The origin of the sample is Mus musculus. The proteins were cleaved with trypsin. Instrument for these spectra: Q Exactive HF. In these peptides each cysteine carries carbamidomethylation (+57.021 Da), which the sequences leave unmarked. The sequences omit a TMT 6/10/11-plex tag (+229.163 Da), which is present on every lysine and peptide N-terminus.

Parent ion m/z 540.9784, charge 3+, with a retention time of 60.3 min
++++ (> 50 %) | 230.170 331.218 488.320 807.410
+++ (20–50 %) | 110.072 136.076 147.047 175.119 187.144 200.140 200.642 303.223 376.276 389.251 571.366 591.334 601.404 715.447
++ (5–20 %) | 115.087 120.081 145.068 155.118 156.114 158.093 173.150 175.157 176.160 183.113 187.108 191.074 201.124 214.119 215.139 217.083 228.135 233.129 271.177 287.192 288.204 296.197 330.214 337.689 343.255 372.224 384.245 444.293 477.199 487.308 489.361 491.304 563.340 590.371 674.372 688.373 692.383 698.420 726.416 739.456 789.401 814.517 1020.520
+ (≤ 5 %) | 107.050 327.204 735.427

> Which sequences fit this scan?
TPYTDVNIVTIR, 99%

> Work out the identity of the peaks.
Imm-Y at 136.08; y1-NH3 at 158.09; y1 at 175.12; internal VT-H2O at 183.11; internal TI-CO at 187.14; internal NI-CO at 200.14; internal VT at 201.12; internal VN at 214.12; internal TI at 215.14; internal TD at 217.08; internal NI at 228.14; whole tag at 230.17; y2-NH3 at 271.18; y2 at 288.20; a1 at 303.22; internal VNI at 327.20; b1 at 331.22; y3-NH3 at 372.22; y3 at 389.25; internal PYTD at 477.20; y4 at 488.32; a3 at 563.34; b3 at 591.33; y5 at 601.40; b4-H2O at 674.37; b4 at 692.38; y6-NH3 at 698.42; y6 at 715.45; b5-H2O at 789.40; b5 at 807.41; y7 at 814.52; b7 at 1020.52

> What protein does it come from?
Isocitrate dehydrogenase [NAD] subunit alpha, mitochondrial (Idh3a, Q9D6R2), residues 135 to 146.

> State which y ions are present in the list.
y1, y2, y3, y4, y5, y6 and y7.

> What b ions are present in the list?
b1, b3, b4, b5 and b7.